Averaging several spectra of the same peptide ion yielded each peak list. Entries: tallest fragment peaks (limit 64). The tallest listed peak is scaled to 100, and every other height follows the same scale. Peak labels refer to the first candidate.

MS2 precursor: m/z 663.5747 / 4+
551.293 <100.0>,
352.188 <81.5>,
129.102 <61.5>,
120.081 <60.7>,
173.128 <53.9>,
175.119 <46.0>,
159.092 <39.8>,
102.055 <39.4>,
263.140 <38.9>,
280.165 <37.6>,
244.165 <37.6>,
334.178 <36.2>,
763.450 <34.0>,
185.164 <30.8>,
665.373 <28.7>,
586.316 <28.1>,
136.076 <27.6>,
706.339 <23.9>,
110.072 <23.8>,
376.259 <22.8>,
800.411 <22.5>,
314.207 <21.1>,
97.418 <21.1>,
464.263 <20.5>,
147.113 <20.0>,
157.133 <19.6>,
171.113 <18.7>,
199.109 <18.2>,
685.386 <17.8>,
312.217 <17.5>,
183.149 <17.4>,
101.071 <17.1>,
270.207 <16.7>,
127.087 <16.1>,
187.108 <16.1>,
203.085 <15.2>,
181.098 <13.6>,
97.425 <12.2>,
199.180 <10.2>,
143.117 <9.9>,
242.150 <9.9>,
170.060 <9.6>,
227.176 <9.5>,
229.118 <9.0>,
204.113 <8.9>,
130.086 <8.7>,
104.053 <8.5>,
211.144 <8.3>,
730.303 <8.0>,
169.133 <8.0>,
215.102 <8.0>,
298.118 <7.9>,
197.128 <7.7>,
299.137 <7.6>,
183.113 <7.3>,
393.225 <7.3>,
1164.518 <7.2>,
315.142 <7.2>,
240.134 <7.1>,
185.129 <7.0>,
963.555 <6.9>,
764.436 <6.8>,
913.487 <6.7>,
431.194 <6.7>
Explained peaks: y1 175.119 | y3 393.225 | y4 464.263 | y5 551.293 | y7 763.450 | y9 963.555 | b2 315.142 | b2-17 298.118 | int(LSL) 314.207 | imm. Q 101.071 | imm. E 102.055 | imm. M 104.053 | imm. F 120.081 | imm. W 159.092
Likeliest peptide: WQEGN(+0.98)EEREMTSPLSLVISAFAR (90%)
PTMs: deamidation on N5 | Formula: C115H179N31O39S | Calculated mass: 2650.2697 Da | Matched intensity: 30% | Cleavages seen: 7 of 22 | Protein: Phosphoribosylformylglycinamidine synthase (purL, P15254) | Residues: 785-807 | Species: Escherichia coli

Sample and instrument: The material is from Escherichia coli. Peptide fragmentation: HCD.